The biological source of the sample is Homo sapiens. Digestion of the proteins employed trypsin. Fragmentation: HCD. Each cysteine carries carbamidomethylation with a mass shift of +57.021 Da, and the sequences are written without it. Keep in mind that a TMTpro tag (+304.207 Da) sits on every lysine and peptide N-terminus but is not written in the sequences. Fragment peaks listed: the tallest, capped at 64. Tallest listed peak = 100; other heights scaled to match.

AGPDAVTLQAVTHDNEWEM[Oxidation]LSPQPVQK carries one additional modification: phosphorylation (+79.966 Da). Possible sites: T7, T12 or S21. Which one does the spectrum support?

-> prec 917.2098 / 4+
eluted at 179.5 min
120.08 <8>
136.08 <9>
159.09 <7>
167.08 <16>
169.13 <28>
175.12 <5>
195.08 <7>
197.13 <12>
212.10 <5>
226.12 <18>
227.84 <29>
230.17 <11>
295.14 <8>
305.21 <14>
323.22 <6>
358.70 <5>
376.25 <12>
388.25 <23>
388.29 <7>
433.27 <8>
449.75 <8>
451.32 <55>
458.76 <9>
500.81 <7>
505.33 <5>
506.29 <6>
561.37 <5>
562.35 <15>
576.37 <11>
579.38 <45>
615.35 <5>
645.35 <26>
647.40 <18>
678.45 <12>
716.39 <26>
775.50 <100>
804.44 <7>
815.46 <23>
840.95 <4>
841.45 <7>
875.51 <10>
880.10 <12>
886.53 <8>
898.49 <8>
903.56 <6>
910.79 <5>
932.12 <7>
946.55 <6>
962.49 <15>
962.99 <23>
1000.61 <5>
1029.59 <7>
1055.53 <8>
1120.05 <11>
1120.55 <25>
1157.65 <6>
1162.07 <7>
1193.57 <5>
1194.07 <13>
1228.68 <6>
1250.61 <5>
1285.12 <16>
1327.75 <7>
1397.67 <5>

Checked against b(16) 2+ at 962.49, b(17) 2+ at 1055.53 and b(18) 2+ at 1120.05: S21 fits, no fit for T12. Modification at S21 explains b(16) 2+ at 962.49, b(17) 2+ at 1055.53 and b(18) 2+ at 1120.05; modification at T7 does not. S21 is the modified position, so the peptide reads AGPDAVTLQAVTHDNEWEM[Oxidation]LS[Phospho]PQPVQK.

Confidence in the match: confident
Labelled peaks: 775.50 y(4), 451.32 y(1), 579.38 y(2), 169.13 internal-PV-CO, 645.35 b(4), 716.39 b(5), 1120.55 b(18) 2+ 13C, 962.99 b(16) 2+ 13C, 388.25 y(4) 2+, 815.46 b(6), 226.12 internal-PQ, 562.35 y(2)-NH3, 962.49 b(16) 2+, 305.21 cleaved tag, 1194.07 b(19) 2+ 13C, 678.45 y(3), 197.13 internal-PV, 376.25 b(1), 1120.05 b(18) 2+, 898.49 b(7)-H2O, 1055.53 b(17) 2+, 433.27 b(2), 886.53 y(5)-NH3, 1327.75 b(11), 841.45 b(14) 2+ 13C, 500.81 y(6) 2+, 159.09 immonium W, 1029.59 b(8), 903.56 y(5), 1157.65 b(9), 1228.68 b(10), 561.37 y(2)-H2O, 1193.57 b(19) 2+, 1000.61 y(6), 840.95 b(14) 2+